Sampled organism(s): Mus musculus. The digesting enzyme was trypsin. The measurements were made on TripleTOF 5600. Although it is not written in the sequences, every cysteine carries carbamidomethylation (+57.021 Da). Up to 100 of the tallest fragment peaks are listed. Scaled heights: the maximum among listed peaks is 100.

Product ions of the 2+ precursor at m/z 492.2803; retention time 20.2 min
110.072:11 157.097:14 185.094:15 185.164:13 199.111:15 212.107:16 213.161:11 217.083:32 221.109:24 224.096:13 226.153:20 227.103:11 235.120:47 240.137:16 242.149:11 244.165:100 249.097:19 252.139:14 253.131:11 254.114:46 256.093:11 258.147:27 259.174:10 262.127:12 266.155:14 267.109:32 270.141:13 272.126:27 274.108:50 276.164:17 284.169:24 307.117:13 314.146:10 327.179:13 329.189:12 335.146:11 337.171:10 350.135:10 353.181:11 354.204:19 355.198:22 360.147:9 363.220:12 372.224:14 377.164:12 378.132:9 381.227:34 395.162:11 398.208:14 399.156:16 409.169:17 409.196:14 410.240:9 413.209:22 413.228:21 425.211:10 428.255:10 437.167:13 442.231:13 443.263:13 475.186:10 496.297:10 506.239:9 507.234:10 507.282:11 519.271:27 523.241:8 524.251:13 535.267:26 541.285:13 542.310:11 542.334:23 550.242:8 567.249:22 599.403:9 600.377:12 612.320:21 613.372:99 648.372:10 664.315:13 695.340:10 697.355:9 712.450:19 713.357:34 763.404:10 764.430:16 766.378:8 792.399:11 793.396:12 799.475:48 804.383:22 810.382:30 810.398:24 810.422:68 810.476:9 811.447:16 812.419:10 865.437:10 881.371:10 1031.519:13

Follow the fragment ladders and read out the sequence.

Precursor neutral mass is 982.546 Da (m/z 492.2803, charge state 2+).

From a start of water plus a proton (19.018), the y ions read from the C-terminal end:
y2 244.165: +225.147 = a gap consistent with K + P
y3 372.224: +128.059 = Q
y4 443.263: +71.039 = A
y5 542.334: +99.071 = V
y6 613.372: +71.038 = A
y7 712.450: +99.078 = V
y8 799.475: +87.025 = S
MH+ exceeds the last y ion by 184.08, corresponding to a gap consistent with P + S

Reading the b ions from the N-terminus, with a proton (1.007) as the start:
b2 185.094: +184.087 = a gap consistent with P + S
b3 272.126: +87.032 = S
b5 442.231: +170.105 = a gap consistent with A + V, or G + L/I

Reading, N- to C-terminus: <184.087>SVAVAQ<225.147> (unresolved stretches are given as masses).

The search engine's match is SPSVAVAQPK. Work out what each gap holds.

- SP: calculated 184.085, observed 184.087
- PK: calculated 225.148, observed 225.147
Whole peptide: calculated 982.545 Da, measured 982.546.

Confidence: confident
Peak assignments: y2+ = 244.17 | y6+ = 613.37 | y8+ = 799.48 | b3-H2O+ = 254.11 | internal-SVA = 258.15 | b3+ = 272.13 | y5+ = 542.33 | y3-NH3+ = 355.20 | y2-H2O+ = 226.15 | y7+ = 712.45 | internal-SVA-H2O = 240.14 | b2+ = 185.09 | a2+ = 157.10 | y3+ = 372.22 | y4+ = 443.26 | b5+ = 442.23 | b4-H2O+ = 353.18 | internal-AVA = 242.15